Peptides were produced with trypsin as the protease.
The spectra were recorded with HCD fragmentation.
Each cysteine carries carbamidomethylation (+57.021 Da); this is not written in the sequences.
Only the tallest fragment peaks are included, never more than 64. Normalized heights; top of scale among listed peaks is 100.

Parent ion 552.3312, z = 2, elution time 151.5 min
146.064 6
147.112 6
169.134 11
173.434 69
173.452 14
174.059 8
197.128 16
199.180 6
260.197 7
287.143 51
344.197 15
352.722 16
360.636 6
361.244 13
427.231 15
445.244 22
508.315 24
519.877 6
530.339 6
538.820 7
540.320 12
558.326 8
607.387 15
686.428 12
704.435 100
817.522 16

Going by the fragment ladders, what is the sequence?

Charge 2+ and m/z 552.3312 put the neutral mass of the precursor at 1102.648 Da.

Starting from water plus a proton (19.018), the y series reads from the C-terminus:
y1 147.112: +128.094 = K
y2 260.197: +113.085 = L/I
y3 361.244: +101.047 = T
y4 508.315: +147.071 = F
y5 607.387: +99.072 = V
y6 704.435: +97.048 = P
y7 817.522: +113.087 = L/I
From: last y ion; to: whole peptide (MH+); difference: 286.13 = a gap that this step does not resolve

b-ion ladder, read starting at the N-terminus, from a single proton (1.007):
b1 174.059: +173.052 = M with the terminal +42.01
b2 287.143: +113.084 = L/I

The matching peptide is (ac)-MLLPVFTLK; 1102.646 Da is its calculated mass. Telling L from I takes more than these masses.

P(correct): 99%
Matched peaks: 147.11: y1+, 260.20: y2+, 361.24: y3+, 508.32: y4+, 607.39: y5+, 704.44: y6+, 352.72: y6++, 817.52: y7+, 174.06: b1+, 287.14: b2+, 686.43: y6-H2O+, 146.06: a1+, 169.13: int. PV-CO, 197.13: int. PV, 344.20: int. PVF, 445.24: int. PVFT, 558.33: int. PVFTL